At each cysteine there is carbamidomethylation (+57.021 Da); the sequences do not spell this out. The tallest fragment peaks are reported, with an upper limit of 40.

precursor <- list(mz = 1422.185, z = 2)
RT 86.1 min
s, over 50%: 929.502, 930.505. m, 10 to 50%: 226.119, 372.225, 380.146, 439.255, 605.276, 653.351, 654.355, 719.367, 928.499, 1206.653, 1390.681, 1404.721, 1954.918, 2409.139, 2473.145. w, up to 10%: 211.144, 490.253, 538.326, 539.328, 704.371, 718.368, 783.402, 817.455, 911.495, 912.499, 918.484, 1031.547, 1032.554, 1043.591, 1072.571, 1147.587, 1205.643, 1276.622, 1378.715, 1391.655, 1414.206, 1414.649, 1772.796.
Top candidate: IGTVSIFHM[Oxidation]SDSYSETPLEDFVPQK [possible]; or ERPM[Oxidation]YGRDSAYQSITHYRPVSASR [unlikely]
Peak identities under the best match:
372.225: y(3)
1072.571: y(9)
2473.145: y(21)
2409.139: y(21)-CH4SO

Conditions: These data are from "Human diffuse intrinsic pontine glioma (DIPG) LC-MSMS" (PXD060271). Organism: Homo sapiens. Whole cell lysates pulled down with anti-Flag affinity gel; eluates run on SDS-PAGE, Coomassie-stained, all bands excised and in-gel digested; LC-MS/MS on Q Exactive HF; proteins searched against human UniProt at 1% FDR. Sample details: material: cells; extract: anti-Flag immunoprecipitation. enzyme=trypsin. The peptide ions were fragmented by HCD; the mass spectrometer was Q Exactive HF.